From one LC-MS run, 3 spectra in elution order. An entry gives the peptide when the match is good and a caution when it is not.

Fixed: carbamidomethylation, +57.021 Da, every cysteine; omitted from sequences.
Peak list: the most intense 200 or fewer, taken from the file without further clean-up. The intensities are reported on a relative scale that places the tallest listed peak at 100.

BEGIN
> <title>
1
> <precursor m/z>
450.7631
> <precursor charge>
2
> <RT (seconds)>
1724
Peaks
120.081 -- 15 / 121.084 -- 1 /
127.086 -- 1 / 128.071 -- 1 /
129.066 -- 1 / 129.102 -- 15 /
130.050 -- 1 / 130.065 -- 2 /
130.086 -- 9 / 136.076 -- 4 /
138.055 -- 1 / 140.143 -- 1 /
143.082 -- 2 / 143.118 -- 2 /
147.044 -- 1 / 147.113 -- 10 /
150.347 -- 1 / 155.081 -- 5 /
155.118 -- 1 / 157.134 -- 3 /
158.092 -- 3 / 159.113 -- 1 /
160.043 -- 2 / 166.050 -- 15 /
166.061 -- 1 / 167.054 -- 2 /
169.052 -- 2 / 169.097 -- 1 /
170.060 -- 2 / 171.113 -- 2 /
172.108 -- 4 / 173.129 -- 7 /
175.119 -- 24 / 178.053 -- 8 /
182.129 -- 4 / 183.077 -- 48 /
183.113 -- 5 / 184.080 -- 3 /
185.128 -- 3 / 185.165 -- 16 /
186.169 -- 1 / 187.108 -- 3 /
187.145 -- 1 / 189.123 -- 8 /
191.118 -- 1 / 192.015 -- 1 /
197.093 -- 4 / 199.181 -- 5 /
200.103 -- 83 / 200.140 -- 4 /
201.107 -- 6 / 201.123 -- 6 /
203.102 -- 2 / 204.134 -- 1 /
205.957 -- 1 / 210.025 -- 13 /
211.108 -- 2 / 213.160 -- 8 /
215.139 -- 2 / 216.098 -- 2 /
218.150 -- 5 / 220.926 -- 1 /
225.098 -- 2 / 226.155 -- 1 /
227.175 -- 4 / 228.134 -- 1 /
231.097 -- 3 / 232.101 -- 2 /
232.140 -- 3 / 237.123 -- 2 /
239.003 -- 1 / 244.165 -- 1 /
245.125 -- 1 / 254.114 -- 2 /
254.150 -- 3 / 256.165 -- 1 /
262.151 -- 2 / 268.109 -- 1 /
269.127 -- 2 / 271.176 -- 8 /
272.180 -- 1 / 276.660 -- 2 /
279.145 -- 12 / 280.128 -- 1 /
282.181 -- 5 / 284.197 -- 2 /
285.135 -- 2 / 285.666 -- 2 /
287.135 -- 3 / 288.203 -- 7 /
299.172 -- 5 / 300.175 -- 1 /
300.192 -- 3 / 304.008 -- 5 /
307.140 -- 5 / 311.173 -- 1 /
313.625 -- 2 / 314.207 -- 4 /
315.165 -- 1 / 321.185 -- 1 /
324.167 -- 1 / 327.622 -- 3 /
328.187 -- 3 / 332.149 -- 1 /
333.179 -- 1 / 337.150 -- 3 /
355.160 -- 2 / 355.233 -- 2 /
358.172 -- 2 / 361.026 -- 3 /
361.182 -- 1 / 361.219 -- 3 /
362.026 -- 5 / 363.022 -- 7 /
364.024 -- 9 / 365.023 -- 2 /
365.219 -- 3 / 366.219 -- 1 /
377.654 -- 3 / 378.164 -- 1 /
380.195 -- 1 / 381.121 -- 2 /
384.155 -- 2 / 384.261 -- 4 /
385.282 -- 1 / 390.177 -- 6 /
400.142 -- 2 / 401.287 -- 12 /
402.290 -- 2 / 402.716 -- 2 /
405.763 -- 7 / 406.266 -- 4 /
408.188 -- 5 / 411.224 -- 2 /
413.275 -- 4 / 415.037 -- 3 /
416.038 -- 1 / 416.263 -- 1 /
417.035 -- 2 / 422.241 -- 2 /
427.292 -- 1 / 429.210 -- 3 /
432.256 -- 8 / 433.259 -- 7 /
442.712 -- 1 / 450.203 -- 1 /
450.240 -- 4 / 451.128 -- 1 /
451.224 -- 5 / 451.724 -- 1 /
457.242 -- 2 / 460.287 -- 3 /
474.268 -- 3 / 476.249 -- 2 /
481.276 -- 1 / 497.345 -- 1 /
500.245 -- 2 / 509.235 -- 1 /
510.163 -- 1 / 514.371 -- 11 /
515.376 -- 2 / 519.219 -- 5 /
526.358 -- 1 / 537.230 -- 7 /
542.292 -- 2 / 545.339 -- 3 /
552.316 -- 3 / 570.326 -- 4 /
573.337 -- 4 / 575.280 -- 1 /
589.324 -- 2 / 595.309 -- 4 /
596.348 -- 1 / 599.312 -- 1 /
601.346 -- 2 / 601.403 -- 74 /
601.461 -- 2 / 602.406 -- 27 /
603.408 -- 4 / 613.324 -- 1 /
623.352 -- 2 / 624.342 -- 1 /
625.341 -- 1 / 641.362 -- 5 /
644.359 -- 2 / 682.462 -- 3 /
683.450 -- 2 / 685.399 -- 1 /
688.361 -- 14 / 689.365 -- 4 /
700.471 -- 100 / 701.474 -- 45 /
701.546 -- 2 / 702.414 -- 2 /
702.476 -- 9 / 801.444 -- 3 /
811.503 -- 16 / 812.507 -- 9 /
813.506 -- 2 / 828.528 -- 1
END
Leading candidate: VLDVLEGR (0.85)
Explained peaks:
* 175.119 = y1
* 185.165 = a2
* 688.361 = y6
* 213.160 = b2
* 573.337 = y5
* 689.365 = y6 iso1
* 300.192 = a3
* 158.092 = y1-NH3
* 328.187 = b3
* 474.268 = y4
* 801.444 = y7
* 232.140 = y2
* 457.242 = y4-NH3
* 361.182 = y3
* 186.169 = a2 iso1

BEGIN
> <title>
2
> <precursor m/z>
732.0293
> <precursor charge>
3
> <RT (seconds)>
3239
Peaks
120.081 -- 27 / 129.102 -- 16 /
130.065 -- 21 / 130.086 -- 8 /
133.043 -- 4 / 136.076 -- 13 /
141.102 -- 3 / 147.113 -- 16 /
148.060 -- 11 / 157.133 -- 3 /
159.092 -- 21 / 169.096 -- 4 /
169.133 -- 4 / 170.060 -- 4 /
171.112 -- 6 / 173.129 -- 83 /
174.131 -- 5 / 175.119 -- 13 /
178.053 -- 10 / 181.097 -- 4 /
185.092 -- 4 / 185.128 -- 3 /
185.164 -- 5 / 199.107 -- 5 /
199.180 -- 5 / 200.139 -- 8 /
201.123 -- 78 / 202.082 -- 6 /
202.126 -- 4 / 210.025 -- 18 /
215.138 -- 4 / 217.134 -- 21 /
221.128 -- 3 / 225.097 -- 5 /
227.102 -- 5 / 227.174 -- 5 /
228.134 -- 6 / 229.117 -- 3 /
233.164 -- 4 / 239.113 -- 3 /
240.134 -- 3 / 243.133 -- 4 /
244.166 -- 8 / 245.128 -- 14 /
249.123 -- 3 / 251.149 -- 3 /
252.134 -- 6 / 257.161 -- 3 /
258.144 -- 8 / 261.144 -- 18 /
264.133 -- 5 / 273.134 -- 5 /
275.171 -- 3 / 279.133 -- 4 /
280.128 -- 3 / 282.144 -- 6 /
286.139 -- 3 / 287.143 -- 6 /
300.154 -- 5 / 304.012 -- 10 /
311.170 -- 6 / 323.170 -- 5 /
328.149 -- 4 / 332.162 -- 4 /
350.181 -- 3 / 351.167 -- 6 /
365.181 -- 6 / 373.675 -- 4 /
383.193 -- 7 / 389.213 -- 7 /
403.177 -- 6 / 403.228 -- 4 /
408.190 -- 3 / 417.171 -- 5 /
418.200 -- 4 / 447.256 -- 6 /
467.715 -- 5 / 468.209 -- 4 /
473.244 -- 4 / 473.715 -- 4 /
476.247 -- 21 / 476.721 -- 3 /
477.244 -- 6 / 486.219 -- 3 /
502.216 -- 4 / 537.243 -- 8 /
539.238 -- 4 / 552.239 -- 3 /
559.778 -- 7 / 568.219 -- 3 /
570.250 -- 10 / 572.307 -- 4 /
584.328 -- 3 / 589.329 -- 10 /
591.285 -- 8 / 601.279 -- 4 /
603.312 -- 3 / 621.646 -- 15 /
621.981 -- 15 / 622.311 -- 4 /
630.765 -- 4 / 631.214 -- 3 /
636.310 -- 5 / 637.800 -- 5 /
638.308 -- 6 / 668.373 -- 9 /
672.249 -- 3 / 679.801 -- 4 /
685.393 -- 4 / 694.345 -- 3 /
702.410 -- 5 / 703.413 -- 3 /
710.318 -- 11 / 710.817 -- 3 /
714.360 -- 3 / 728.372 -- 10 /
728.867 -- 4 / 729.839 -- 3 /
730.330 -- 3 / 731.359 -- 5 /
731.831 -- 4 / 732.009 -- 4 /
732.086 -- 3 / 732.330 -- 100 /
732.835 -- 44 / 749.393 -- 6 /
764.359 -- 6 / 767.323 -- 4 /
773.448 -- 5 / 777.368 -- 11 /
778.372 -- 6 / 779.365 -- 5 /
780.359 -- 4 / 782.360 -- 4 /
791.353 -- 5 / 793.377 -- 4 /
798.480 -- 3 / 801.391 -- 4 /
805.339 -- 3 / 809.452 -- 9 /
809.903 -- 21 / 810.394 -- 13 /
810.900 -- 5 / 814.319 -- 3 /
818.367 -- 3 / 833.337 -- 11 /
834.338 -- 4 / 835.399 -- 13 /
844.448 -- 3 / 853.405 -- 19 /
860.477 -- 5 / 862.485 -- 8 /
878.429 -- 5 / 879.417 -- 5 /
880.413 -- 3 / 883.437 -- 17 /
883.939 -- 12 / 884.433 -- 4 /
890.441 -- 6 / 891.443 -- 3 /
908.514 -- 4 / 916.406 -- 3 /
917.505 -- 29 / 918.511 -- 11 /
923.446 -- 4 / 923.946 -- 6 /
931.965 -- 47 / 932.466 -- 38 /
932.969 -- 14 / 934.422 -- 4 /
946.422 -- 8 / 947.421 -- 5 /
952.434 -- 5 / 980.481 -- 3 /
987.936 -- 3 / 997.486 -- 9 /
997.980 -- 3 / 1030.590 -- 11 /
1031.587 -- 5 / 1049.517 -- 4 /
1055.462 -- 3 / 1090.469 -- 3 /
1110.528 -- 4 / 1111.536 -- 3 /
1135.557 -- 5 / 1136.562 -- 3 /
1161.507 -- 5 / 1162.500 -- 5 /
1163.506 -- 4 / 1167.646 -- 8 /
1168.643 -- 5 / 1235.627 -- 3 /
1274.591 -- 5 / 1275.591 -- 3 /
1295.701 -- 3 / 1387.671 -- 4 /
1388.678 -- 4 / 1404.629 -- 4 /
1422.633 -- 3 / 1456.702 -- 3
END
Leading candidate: SLMPFYCQHLGSALLSNQK (0.99)
Explained peaks:
* 173.129 = a2
* 201.123 = b2
* 931.965 = y16(2+)
* 932.466 = y16(2+) iso1
* 917.505 = y9
* 120.081 = immonium F
* 809.903 = y14(2+)
* 217.134 = internal PF-CO
* 476.247 = y4
* 883.437 = y15(2+)
* 147.113 = y1
* 129.102 = y1-H2O
* 621.981 = y16(3+) iso1
* 621.646 = y16(3+)
* 245.128 = internal PF
* 932.969 = y16(2+) iso2
* 136.076 = immonium Y
* 883.939 = y15(2+) iso1
* 833.337 = internal PFYCQH
* 918.511 = y9 iso1
* 1030.590 = y10
* 589.329 = y5
* 728.372 = y13(2+)
* 997.486 = y17(2+)
* 258.144 = y2-NH3
* 1167.646 = y11
* 130.086 = y1-NH3
* 389.213 = y3
* 202.082 = internal SN
* 923.946 = y16-NH3(2+) iso1
* 171.112 = internal LG
* 1031.587 = y10 iso1
* 1168.643 = y11 iso1
* 773.448 = y7
* 702.410 = y6
* 860.477 = y8
* 199.180 = internal LL-CO
* 227.174 = internal LL
* 174.131 = a2 iso1
* 572.307 = y5-NH3
* 801.391 = y14-NH3(2+)
* 728.867 = y13(2+) iso1
* 332.162 = b3
* 202.126 = b2 iso1
* 622.311 = y16(3+) iso2
* 834.338 = internal PFYCQH iso1
* 923.446 = y16-NH3(2+)
* 539.238 = internal CQHL
* 884.433 = y15(2+) iso2
* 685.393 = y6-NH3
* 133.043 = immonium C(cam)
* 997.980 = y17(2+) iso1
* 275.171 = y2
* 408.190 = internal PFY
* 251.149 = internal HL
* 584.328 = y11(2+)
* 1295.701 = y12
* 568.219 = internal PFYC
* 185.128 = internal AL
* 257.161 = y2-H2O
* 703.413 = y6 iso1
* 157.133 = internal AL-CO

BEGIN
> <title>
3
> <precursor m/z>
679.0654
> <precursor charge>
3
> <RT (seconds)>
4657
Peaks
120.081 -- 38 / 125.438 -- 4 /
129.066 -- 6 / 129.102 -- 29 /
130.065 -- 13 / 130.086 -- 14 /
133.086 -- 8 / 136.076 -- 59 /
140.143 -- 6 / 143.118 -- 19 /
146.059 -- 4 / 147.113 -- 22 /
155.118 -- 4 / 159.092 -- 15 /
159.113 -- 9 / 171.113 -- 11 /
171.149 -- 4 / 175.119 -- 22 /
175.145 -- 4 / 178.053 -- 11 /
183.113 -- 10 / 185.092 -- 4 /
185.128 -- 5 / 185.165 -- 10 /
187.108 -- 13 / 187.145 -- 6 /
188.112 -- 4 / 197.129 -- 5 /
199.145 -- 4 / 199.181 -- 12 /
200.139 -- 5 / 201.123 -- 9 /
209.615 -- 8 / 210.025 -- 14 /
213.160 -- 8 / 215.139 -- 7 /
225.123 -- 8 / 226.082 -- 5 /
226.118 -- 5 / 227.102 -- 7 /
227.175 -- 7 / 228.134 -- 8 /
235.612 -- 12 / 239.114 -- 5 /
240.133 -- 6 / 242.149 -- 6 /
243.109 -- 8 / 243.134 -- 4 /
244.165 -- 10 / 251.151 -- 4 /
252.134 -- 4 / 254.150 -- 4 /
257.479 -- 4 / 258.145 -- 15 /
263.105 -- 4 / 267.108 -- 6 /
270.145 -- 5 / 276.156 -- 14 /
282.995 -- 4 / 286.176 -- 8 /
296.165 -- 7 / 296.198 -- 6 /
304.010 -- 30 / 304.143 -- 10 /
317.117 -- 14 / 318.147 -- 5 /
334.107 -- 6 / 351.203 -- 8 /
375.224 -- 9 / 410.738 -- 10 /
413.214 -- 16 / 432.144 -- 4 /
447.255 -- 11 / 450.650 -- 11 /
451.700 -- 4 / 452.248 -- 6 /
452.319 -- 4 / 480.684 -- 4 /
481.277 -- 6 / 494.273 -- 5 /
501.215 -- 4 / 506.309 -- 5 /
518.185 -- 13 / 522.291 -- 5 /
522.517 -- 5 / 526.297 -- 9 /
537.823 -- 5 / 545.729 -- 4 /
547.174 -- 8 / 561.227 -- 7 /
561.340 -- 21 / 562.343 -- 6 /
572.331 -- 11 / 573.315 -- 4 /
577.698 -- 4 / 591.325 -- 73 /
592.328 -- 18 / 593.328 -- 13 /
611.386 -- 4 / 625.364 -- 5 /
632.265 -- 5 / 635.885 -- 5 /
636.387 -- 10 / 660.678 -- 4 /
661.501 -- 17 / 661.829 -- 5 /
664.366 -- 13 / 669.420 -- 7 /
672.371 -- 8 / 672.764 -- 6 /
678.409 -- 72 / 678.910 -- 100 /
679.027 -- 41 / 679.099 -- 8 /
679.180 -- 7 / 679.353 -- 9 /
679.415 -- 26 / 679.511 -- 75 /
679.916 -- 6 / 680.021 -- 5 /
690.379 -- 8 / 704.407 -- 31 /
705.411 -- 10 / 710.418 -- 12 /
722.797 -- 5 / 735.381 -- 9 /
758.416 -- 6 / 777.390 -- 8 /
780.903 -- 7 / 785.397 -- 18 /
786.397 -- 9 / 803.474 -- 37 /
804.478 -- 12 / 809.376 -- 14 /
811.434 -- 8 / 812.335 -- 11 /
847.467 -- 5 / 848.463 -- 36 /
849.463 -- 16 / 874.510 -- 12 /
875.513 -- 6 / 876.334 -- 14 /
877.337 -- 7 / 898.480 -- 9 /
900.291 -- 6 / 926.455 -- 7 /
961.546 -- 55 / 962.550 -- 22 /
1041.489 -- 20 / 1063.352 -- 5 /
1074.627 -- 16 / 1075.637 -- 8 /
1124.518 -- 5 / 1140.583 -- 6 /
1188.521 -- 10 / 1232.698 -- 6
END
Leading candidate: VLGHVNN[Deamidated]ILISAVLPTAFR (0.65) or VLGHVN[Deamidated]NILISAVLPTAFR (0.35)
The doubt is over which residue is modified.
Explained peaks for the first candidate:
* 591.325 = y5
* 961.546 = b9
* 120.081 = immonium F
* 803.474 = y7
* 848.463 = b8
* 704.407 = y6
* 175.119 = y1
* 962.550 = b9 iso1
* 592.328 = y5 iso1
* 849.463 = b8 iso1
* 1074.627 = b10
* 258.145 = internal SAV
* 593.328 = y5 iso2
* 874.510 = y8
* 804.478 = y7 iso1
* 572.331 = b11-H2O(2+)
* 185.165 = a2
* 705.411 = y6 iso1
* 735.381 = b7
* 213.160 = b2
* 1075.637 = b10 iso1
* 296.165 = y5(2+)
* 240.133 = internal SAV-H2O
* 1232.698 = b12
* 875.513 = y8 iso1
* 481.277 = b9(2+)
* 506.309 = b5
* 494.273 = y4
* 270.145 = internal PTA
* 537.823 = b10(2+)
* 573.315 = y5-H2O
* 252.134 = internal PTA-H2O

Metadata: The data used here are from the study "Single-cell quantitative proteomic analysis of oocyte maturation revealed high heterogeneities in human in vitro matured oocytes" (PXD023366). The sample was obtained from Homo sapiens. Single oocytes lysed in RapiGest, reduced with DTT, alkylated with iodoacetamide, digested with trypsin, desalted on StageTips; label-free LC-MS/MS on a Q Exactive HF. Experimental condition: material: oocyte (single cell); time: metaphase II; treatment: in vivo maturation. For digestion, trypsin was used. Run on Q Exactive HF, fragmented with HCD.